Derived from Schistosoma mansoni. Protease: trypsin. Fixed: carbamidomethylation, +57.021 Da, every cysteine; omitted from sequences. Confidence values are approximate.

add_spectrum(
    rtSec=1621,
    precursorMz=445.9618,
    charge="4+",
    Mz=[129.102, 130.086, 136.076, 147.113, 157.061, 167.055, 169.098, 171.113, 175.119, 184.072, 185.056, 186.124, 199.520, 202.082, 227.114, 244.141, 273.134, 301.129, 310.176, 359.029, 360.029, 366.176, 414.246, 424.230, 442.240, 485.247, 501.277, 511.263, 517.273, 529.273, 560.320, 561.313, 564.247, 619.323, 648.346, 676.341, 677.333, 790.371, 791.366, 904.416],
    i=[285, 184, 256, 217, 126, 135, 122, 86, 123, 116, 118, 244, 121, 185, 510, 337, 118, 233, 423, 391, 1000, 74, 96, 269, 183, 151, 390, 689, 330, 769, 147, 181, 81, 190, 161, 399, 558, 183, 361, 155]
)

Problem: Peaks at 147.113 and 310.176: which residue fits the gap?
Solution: Gap of 163.063 observed, consistent with residue mass 163.063 for tyrosine (Y).

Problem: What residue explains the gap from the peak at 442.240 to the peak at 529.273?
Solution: They sit 87.033 apart, and that matches serine (S) (residue mass 87.032).

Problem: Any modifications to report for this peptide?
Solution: No, none.

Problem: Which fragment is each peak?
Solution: 529.273 [b5]; 511.263 [b5-H2O]; 227.114 [b2-NH3]; 310.176 [y2]; 676.341 [b6]; 501.277 [a5]; 244.141 [b2]; 129.102 [y1-H2O]; 424.230 [b4-H2O]; 136.076 [imm(Y)]; 301.129 [int(HY)]; 147.113 [y1]; 202.082 [int(SN)]; 130.086 [y1-NH3]; 790.371 [y6]; 442.240 [b4]; 648.346 [a6]; 904.416 [y7]; 560.320 [y4]; 273.134 [int(HY-CO)]; 184.072 [int(SN-H2O)]; 414.246 [a4]; 366.176 [int(DIH)]

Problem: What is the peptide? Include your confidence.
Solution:
1) SRPTSFSNNDDIHYK | 99%

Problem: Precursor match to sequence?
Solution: The mass error is +0.3 ppm, as the calculated m/z is 445.9617.